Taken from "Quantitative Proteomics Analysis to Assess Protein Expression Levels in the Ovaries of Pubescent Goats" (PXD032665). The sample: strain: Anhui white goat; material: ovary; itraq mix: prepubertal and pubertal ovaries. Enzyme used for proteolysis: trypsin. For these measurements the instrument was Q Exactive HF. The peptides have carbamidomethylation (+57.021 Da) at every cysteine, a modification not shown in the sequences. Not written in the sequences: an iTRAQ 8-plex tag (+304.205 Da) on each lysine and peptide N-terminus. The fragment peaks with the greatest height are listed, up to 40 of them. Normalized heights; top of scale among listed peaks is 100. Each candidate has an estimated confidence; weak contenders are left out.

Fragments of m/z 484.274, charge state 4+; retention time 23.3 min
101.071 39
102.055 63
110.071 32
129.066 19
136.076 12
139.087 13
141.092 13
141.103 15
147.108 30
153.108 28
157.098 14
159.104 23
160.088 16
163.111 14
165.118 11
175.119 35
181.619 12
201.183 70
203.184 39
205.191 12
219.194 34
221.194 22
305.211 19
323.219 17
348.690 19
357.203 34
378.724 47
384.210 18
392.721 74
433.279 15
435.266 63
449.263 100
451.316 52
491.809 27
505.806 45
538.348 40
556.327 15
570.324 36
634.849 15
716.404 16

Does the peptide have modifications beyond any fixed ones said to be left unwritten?
No, none.

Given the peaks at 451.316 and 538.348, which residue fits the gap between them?
They sit 87.032 apart, and that matches serine (S) (residue mass 87.032).

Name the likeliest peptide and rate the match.
RDHALLEEQSK [0.99]

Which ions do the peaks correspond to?
451.32 y1, 538.35 y2, 357.20 b3++, 392.72 b4++, 449.26 b5++, 505.81 b6++, 570.32 b7++, 634.85 b8++, 348.69 b3-NH3++, 384.21 b4-NH3++, 101.07 imm(Q), 102.06 imm(E), 110.07 imm(H), 305.21 tag ion

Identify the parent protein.
Actinin alpha 4 (A0A8C2RD35), residues 593 to 603 (other genes whose proteins hold it: 3).

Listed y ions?
y1 and y2.

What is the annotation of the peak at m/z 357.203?
m/z 357.203, ion b3++, the first 3 residues (RDH), charge 2+.